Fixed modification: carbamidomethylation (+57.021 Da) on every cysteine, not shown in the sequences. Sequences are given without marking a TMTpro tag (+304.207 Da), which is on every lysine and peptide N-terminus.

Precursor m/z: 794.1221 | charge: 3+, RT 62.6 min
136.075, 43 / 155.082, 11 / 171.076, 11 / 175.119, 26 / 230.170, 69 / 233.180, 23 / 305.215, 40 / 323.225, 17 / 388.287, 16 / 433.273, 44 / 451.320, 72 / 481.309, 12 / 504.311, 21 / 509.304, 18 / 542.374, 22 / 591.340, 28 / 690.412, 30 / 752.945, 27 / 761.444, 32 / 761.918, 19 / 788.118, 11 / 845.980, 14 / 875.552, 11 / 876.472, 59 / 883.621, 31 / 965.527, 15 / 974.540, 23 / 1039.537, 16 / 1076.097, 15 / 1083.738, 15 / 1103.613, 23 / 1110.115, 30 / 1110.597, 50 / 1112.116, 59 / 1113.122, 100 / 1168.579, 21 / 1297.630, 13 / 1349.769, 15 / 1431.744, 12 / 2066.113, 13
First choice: QASVADYEETVKK (confidence 99%)
Mods: only the fixed ones | Chemical formula: C87[13C]21H177N19[15N]6O33 | Explained intensity: 51% | Cleavages seen: 11 of 12 | Order not shown by the fragments: T10-V11
Peaks accounted for: 451.32 is y1, 883.62 is y2, 1083.74 is y4, 542.37 is y4++, 752.95 is y7++, 845.98 is y9++, 974.54 is y12++, 433.27 is b1, 504.31 is b2, 591.34 is b3, 690.41 is b4, 761.44 is b5, 876.47 is b6, 1039.54 is b7, 1168.58 is b8, 1297.63 is b9, 965.53 is b12++, 788.12 is prec-H2O+++, 136.08 is imm(Y), 305.22 is tag ion

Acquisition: The sample was prepared from Homo sapiens. Proteins were proteolysed with trypsin. The instrument in this experiment was Orbitrap Exploris 480; ions were fragmented by HCD.